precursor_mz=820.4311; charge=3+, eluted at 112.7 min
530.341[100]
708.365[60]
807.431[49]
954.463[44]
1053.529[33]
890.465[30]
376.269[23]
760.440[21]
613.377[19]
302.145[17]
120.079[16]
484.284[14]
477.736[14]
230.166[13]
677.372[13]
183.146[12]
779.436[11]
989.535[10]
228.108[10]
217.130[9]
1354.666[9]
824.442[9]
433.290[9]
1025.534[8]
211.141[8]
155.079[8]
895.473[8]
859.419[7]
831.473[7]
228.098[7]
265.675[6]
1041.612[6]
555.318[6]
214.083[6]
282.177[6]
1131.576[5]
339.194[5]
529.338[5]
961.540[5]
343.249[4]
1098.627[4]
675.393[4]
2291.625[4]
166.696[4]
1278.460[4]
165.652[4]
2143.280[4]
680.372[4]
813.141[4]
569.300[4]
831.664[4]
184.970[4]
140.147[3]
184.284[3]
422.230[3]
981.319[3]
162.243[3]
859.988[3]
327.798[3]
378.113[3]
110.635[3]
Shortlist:
  (tmt)-LSYDVM(ox)VPFGPLAFM(ox)PGK(tmt) [99%]
Mods: a TMT 6/10/11-plex tag on the N-terminus, oxidation on M6, oxidation on M15 and a TMT 6/10/11-plex tag on K18 | Formula: C110[13C]8H181N21[15N]2O29S2 | Monoisotopic mass: 2458.3046 Da | Error: -13.5 ppm | Explained intensity: 79% | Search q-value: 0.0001 | Measured neutral mass: 2458.271 Da | Residues whose order the peaks leave open: S2-D4, P8-G10, P11-L12
Peak labels:
376.269	y1
433.290	y2
530.341	y3
265.675	y3^2
677.372	y4
339.194	y4^2
824.442	y5
895.473	y6
343.249	b1
708.365	b4
807.431	b5
954.463	b6
1053.529	b7
1354.666	b10
613.377	y4-64
760.440	y5-64
831.473	y6-64
1041.612	y8-64
1098.627	y9-64
890.465	b6-64
989.535	b7-64
680.372	a4
779.436	a5
1025.534	a7
155.079	int(GP)
183.146	int(PL-28)
211.141	int(PL)
282.177	int(PLA)
302.145	int(PFG)
120.079	immonium F
230.166	tag ion

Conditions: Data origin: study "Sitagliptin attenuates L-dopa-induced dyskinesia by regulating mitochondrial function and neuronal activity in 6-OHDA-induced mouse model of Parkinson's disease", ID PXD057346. The sample under study is from Mus musculus. Sample details: run type: fraction series; material: striatum; mixed conditions: vehicle + L-dopa and sitagliptin + L-dopa; fraction: fraction 01. The peptides come from proteins digested with trypsin. The peptide ions were fragmented by HCD; the mass spectrometer was Orbitrap Exploris 240.